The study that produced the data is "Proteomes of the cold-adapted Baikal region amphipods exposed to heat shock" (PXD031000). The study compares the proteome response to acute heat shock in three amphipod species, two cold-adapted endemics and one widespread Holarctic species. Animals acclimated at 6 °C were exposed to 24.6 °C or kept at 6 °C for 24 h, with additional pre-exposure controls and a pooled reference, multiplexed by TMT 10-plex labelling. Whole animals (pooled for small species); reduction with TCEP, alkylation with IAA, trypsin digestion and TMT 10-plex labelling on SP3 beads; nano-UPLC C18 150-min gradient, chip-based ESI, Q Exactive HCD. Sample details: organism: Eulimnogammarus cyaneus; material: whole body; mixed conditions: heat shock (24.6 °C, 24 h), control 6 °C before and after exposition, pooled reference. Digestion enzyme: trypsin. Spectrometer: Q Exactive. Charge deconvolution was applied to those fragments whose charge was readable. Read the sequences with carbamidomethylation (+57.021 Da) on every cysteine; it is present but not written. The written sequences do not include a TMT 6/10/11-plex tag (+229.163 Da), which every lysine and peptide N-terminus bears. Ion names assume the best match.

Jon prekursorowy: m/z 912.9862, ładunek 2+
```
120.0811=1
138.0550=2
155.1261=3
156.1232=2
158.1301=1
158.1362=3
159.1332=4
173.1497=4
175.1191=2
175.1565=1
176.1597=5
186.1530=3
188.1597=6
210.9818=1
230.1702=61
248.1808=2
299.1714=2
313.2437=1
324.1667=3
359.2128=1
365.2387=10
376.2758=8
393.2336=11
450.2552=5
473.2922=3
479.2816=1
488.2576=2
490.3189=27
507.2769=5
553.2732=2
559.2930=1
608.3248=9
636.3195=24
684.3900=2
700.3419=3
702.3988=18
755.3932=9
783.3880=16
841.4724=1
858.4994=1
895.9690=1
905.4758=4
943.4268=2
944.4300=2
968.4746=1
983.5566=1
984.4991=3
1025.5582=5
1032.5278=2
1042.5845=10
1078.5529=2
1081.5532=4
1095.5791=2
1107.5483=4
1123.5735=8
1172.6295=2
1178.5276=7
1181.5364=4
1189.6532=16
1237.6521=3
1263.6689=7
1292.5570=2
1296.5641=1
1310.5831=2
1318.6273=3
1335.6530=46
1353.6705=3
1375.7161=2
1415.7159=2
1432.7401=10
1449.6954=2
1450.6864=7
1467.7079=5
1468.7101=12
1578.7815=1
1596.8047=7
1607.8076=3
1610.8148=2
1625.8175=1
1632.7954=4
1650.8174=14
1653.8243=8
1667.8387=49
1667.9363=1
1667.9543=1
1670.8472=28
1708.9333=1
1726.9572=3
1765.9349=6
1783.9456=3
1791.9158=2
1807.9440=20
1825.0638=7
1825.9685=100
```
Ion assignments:
imm(F)	120.0811
tag ion	230.1702
a1	365.2387
y1	376.2758
b1	393.2336
b2	450.2552
y2-NH3	473.2922
a3	479.2816
y2	490.3189
b3	507.2769
PSRPD internal	553.2732
a4	608.3248
b4	636.3195
y4-H2O	684.3900
y4	702.3988
a5	755.3932
b5	783.3880
y5-NH3	841.4724
y5	858.4994
y7-NH3	1025.5582
y7	1042.5845
a8	1095.5791
b8	1123.5735
y8-NH3	1172.6295
y8	1189.6532
b10-NH3	1318.6273
b10	1335.6530
y10	1375.7161
y11-NH3	1415.7159
y11	1432.7401
b11	1449.6954
Match: YGGEFPSRPDNK (very strong, 99%)
Modified residues: only the fixed ones; Calculated monoisotopic mass: 1823.9572 Da; Precursor error: +0.4 ppm; Bond coverage: 9 of 11; Measured neutral mass: 1823.958 Da; Residues the ladder does not order: P6-S7, P9-D10